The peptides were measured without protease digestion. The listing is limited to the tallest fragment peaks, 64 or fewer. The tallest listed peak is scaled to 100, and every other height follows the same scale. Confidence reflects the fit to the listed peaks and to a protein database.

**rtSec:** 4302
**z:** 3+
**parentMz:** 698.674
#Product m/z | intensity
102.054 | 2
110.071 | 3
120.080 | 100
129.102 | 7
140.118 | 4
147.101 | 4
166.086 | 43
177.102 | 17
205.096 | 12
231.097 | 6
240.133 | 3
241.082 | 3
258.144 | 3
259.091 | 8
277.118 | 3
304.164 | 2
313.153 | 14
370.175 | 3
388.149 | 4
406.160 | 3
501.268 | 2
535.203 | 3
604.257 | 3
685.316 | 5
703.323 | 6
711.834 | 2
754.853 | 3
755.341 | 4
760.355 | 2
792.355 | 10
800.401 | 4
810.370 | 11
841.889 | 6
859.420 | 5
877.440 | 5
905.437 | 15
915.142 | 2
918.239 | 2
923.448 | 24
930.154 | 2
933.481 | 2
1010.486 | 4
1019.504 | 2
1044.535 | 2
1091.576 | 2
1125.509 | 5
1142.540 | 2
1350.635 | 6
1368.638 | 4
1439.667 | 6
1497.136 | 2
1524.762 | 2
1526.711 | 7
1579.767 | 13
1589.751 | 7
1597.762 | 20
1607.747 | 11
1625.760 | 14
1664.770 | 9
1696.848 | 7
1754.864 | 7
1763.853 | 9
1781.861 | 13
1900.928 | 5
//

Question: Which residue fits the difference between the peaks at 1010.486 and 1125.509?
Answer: Peak-to-peak difference 115.023; matches aspartate (D), residue mass 115.027.

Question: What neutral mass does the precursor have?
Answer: A neutral mass of 2093.000 Da follows from (m/z − 1.00728) × 3.

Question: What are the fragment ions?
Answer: 120.080 -> immonium F | 166.086 -> y1 | 923.448 -> b7 | 1597.762 -> a14 | 177.102 -> int GF-28 | 905.437 -> b7-18 | 313.153 -> y2 | 1625.760 -> b14 | 1781.861 -> b16 | 205.096 -> int GF | 1607.747 -> b14-18 | 810.370 -> b6 | 792.355 -> b6-18 | 1763.853 -> b16-18 | 259.091 -> b2 | 1526.711 -> b13 | 1439.667 -> b12 | 1350.635 -> b11-18 | 231.097 -> a2 | 1125.509 -> b9 | 1010.486 -> b8 | 755.341 -> b13-17^2 | 388.149 -> b3-18 | 1368.638 -> b11 | 406.160 -> b3 | 754.853 -> b13-18^2 | 277.118 -> int EF | 535.203 -> b4 | 240.133 -> int EK-18 | 241.082 -> b2-18 | 258.144 -> int EK | 370.175 -> y3 | 304.164 -> int VGF | 102.054 -> a1 | 711.834 -> b12-17^2

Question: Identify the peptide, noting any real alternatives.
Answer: EEFEKFISDKDASVVGFF
Estimated confidence: near certain

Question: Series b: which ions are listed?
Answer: b2, b3, b4, b6, b7, b8, b9, b11, b12, b13, b14 and b16.

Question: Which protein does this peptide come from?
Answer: Protein disulfide-isomerase A3 (PDIA3, P38657), residues 143 to 160.

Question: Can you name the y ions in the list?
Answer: y1, y2 and y3.